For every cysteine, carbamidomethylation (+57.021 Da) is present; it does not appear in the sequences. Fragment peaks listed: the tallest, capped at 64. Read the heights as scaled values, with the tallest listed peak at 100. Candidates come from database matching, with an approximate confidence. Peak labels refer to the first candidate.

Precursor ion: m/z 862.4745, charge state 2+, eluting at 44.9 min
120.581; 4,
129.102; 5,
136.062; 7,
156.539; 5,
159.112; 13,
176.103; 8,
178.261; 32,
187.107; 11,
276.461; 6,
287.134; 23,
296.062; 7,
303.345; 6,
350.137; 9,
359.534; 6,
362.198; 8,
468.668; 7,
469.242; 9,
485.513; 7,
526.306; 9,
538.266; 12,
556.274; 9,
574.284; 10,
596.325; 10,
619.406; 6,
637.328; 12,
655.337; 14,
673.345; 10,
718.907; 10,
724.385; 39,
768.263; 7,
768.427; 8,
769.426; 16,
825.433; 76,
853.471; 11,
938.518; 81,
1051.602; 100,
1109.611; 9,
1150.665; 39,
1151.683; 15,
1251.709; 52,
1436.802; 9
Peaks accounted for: 159.11 is a2; 187.11 is b2; 287.13 is int(TGQ); 526.31 is y11(2+); 556.27 is b6-H2O; 574.28 is b6; 596.33 is y6; 655.34 is b7-H2O; 673.35 is b7; 718.91 is y15(2+); 724.39 is y8; 768.43 is b8-H2O; 769.43 is y16(2+); 825.43 is y9; 853.47 is precursor-H2O(2+); 938.52 is y10; 1051.60 is y11; 1150.67 is y12; 1251.71 is y13; 1436.80 is y15
ID: SVTGQTVLITGAGHGIGR
Posterior probability: 99%
Modifications: none | Formula: C73H126N24O24 | Calculated monoisotopic mass: 1722.9377 Da | Precursor error: -1.9 ppm | Matched intensity: 74% | Bond coverage: 9 of 17 | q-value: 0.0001 | Order not fixed by the main ion series: S1-V2, G4-Q5, G11-A12, G13-R18

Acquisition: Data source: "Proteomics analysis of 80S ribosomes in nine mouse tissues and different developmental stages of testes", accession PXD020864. Derived from Mus musculus. Recorded for this sample: material: liver; time: adult; extract: 80S ribosome (monosome) proteins. Protease used: trypsin. MS instrument: Orbitrap Fusion Lumos | fragmentation: HCD.